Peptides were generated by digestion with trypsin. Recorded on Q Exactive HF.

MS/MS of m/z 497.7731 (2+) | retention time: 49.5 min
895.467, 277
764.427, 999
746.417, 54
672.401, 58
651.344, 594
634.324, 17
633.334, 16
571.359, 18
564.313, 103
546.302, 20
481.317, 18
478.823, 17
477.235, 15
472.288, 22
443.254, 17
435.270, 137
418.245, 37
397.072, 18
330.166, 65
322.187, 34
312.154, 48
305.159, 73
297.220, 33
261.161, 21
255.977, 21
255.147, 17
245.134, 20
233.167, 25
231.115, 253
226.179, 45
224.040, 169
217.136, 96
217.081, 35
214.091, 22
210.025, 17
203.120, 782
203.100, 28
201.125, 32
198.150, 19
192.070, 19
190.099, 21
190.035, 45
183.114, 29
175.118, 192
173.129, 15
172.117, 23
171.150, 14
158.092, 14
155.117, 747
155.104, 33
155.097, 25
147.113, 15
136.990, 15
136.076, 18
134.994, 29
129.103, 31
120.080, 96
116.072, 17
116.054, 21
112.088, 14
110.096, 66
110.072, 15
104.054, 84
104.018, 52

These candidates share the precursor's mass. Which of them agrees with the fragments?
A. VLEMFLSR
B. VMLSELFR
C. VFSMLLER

Candidate B.

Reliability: 0.99
Annotated peaks: [(175.12, "y1"), (322.19, "y2"), (435.27, "y3"), (564.31, "y4"), (651.34, "y5"), (764.43, "y6"), (895.47, "y7"), (231.12, "b2"), (158.09, "y1-NH3"), (305.16, "y2-NH3"), (418.25, "y3-NH3"), (546.30, "y4-H2O"), (633.33, "y5-H2O"), (746.42, "y6-H2O"), (203.12, "a2"), (173.13, "internal LS-CO"), (183.11, "internal LS-H2O"), (201.13, "internal LS"), (217.08, "internal SE"), (261.16, "internal LF"), (312.15, "internal LSE-H2O"), (330.17, "internal LSE"), (477.24, "internal SELF"), (104.05, "immonium M"), (112.09, "immonium R-NH3"), (120.08, "immonium F")]